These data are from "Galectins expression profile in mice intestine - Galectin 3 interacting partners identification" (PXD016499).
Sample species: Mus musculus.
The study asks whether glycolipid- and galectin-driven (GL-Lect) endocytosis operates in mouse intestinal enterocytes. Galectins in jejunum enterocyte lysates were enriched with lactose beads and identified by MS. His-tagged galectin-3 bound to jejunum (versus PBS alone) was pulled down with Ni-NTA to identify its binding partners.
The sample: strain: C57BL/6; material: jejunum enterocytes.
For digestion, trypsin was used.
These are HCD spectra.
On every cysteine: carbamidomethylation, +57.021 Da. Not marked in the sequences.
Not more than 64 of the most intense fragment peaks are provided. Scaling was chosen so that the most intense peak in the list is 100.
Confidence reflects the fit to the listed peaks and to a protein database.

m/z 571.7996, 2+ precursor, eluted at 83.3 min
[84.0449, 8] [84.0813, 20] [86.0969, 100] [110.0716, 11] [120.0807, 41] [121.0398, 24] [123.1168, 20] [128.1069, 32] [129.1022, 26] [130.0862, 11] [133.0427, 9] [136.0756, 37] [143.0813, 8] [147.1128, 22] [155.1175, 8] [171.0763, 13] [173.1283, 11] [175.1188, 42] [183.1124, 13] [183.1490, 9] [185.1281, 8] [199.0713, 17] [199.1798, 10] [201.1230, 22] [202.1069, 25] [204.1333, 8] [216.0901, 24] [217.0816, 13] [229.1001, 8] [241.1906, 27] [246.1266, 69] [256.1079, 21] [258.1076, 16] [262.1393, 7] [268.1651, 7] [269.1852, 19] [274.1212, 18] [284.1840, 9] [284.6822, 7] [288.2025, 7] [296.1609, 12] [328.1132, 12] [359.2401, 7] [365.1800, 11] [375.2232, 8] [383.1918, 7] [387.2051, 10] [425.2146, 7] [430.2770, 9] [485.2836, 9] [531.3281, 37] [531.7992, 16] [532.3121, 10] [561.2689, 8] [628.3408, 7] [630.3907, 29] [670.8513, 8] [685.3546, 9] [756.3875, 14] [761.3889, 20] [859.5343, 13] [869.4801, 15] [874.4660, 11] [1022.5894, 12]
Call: CLLAYFLDK
Conf.: 0.99
PTMs: only the fixed ones
Formula: C54H83N11O14S
Theoretical neutral mass: 1141.5842 Da
Error: +0.4 ppm
Matched intensity: 39%
Bonds covered: 6 of 8
Precursor neutral mass: 1141.585 Da
Order not fixed by the main ion series: C1-L2, Y5-F6
Assignments: 84.0813 immonium K-NH3; 86.0969 immonium L/I; 120.0807 immonium F; 129.1022 y1-H2O; 130.0862 y1-NH3; 133.0427 a1; 136.0756 immonium Y; 147.1128 y1; 246.1266 a2; 256.1079 b2-H2O; 262.1393 y2; 274.1212 b2; 375.2232 y3; 387.2051 b3; 685.3546 y5; 756.3875 y6; 869.4801 y7